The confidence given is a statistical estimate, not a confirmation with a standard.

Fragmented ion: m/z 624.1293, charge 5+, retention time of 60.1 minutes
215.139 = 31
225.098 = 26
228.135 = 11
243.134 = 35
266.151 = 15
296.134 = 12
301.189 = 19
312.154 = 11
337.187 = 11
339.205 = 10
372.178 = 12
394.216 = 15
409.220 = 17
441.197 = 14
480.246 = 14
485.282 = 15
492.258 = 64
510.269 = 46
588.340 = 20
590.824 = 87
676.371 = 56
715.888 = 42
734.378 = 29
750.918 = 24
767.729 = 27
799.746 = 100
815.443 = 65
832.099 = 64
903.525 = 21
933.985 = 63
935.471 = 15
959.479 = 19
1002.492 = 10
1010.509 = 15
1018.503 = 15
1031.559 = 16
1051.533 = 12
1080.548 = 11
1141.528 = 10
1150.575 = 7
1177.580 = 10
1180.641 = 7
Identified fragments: 1180.641 y10; 590.824 y10(2+); 394.216 y10(3+); 933.985 y16(2+); 799.746 y22(3+); 832.099 y23(3+) +P; 225.098 b2 +HS; 296.134 b3 +A; 409.220 b4 +L; 510.269 b5 +T; 492.258 b5-18; 215.139 int LT; 228.135 int LN; 243.134 int LE; 266.151 int PPA; 337.187 int PPAA
Proposed sequence: HSALTIPPAAGPHPFASFHPGLNPLERER
Match confidence: 90%
Other possibilities: none close
Modifications: none
Molecular formula: C142H214N42O38
Calculated mass: 3115.6104 Da
Precursor mass error: -0.1 ppm
Matched intensity: 54%
From protein: Arginine-glutamic acid dipeptide repeats protein (Rere, Q80TZ9)

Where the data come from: This one is from Mus musculus. The sample: material: nuclear extract; extract: GFP-trap immunoprecipitate. Peptides were generated by digestion with trypsin. For these measurements the instrument was Q Exactive HF-X and fragmentation was done by HCD.